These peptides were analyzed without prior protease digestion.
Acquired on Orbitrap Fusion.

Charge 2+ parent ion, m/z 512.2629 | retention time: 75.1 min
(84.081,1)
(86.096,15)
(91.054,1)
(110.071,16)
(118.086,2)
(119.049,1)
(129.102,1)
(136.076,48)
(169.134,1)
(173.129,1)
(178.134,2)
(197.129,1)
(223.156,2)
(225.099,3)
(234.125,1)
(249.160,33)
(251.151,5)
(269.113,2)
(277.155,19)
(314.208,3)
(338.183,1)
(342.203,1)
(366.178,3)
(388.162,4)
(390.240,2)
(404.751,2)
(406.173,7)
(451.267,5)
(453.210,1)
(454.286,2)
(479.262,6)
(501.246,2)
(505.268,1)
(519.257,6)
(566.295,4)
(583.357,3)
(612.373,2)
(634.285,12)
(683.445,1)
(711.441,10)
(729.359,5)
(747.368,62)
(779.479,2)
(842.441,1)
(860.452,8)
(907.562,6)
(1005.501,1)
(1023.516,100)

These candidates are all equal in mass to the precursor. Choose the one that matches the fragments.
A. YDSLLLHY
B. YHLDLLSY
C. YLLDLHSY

Candidate C. Looking at matched b and y ions, we get 2 for A, 3 for B and 10 for C.

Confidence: 99%
What each peak is: 86.10 is imm. L/I, 110.07 is imm. H, 136.08 is imm. Y, 223.16 is internal LH-CO, 225.10 is internal HS, 249.16 is a2, 251.15 is internal LH, 269.11 is y2, 277.16 is b2, 338.18 is internal LHS, 342.20 is internal LLD, 366.18 is internal DLH, 388.16 is y3-H2O, 390.24 is b3, 406.17 is y3, 453.21 is internal DLHS, 479.26 is internal LDLH, 501.25 is y4-H2O, 505.27 is b4, 519.26 is y4, 634.29 is y5, 729.36 is y6-H2O, 747.37 is y6, 842.44 is b7, 860.45 is y7, 1023.52 is precursor